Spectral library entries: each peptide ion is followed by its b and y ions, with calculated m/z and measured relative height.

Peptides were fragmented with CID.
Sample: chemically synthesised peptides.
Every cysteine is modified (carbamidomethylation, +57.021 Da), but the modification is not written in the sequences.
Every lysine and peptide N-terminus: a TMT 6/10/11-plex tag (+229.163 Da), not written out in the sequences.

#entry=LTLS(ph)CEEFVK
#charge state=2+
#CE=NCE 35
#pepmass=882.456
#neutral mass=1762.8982
# m/z,rel_int,label
343.254,25,b1
376.276,100,y1
440.753,2,y5++
444.302,19,b2
475.344,16,y2
557.386,22,b3
604.267,9,y7++
622.413,38,y3
660.809,11,y8++
711.333,8,y9++
724.384,14,b4
751.455,38,y4
1013.458,10,b6
1040.528,48,y6
1142.500,13,b7
1207.527,14,y7
1289.569,10,b8
1320.611,2,y8
1388.637,19,b9
1421.658,7,y9

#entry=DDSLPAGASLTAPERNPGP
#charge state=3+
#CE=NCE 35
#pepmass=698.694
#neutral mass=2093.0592
# m/z,rel_int,label
270.145,9,y3
270.648,2,y5++
345.197,11,b1
384.188,7,y4
460.224,2,b2
469.738,2,y9++
526.280,2,y10++
540.289,4,y5
569.796,21,y11++
605.315,5,y12++
633.826,4,y13++
660.340,40,b4
669.331,19,y6
717.870,2,y15++
757.393,2,b5
766.384,100,y7
774.412,4,y16++
817.928,4,y17++
828.430,4,b6
837.421,12,y8
855.947,11,b15++
875.442,7,y18++
912.968,98,b16++
938.469,16,y9
956.489,5,b8
961.495,16,b17++
990.005,28,b18++
1051.553,4,y10
1328.690,2,b12

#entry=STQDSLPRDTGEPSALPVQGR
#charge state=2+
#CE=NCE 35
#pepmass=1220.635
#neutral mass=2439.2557
# m/z,rel_int,label
418.250,2,b2
546.308,4,b3
556.320,11,y5
661.335,59,b4
663.836,1,y13++
669.404,4,y6
740.441,3,y7
741.887,1,y14++
748.367,9,b5
758.876,2,b12++
790.413,4,y15++
827.473,1,y8
846.955,3,y16++
850.918,1,b14++
861.452,12,b6
886.437,4,b15++
890.471,68,y17++
924.526,100,y9
942.979,6,b16++
947.984,5,y18++
991.505,2,b17++
1012.014,2,y19++
1041.039,4,b18++
1053.569,6,y10
1062.538,1,y20++
1105.068,1,b19++
1110.590,7,y11
1114.605,11,b8
1133.579,19,b20++
1229.632,41,b9
1326.665,10,y13
1330.680,2,b10
1387.702,5,b11
1482.766,1,y14
1516.744,63,b12
1579.819,6,y15
1692.903,2,y16
1700.829,2,b14
1771.866,4,b15
1779.935,40,y17
1884.950,11,b16

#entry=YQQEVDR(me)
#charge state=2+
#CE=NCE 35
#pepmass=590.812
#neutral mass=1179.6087
# m/z,rel_int,label
189.135,30,y1
304.162,2,y2
393.234,14,b1
394.698,3,y6++
403.230,20,y3
521.292,12,b2
532.273,4,y4
649.351,10,b3
660.331,4,y5
778.393,35,b4
788.390,12,y6
877.462,17,b5
992.489,100,b6

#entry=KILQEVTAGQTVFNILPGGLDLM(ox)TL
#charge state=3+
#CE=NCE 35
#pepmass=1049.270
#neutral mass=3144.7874
# m/z,rel_int,label
535.852,2,b5++
585.387,3,b6++
635.910,3,b7++
671.429,3,b8++
700.512,4,b2
763.969,4,b10++
813.596,2,b3
814.493,9,b11++
835.423,1,y8
864.027,9,b12++
932.476,66,y9
937.561,8,b13++
941.655,1,b4
994.583,12,b14++
1051.125,6,b15++
1070.697,1,b5
1107.667,100,b16++
1156.193,2,b17++
1158.644,1,y11
1169.766,2,b6
1184.704,2,b18++
1213.215,1,b19++
1269.757,8,b20++
1270.813,3,b7
1272.687,3,y12
1327.270,3,b21++
1341.851,2,b8
1383.812,4,b22++
1419.755,4,y13
1457.330,1,b23++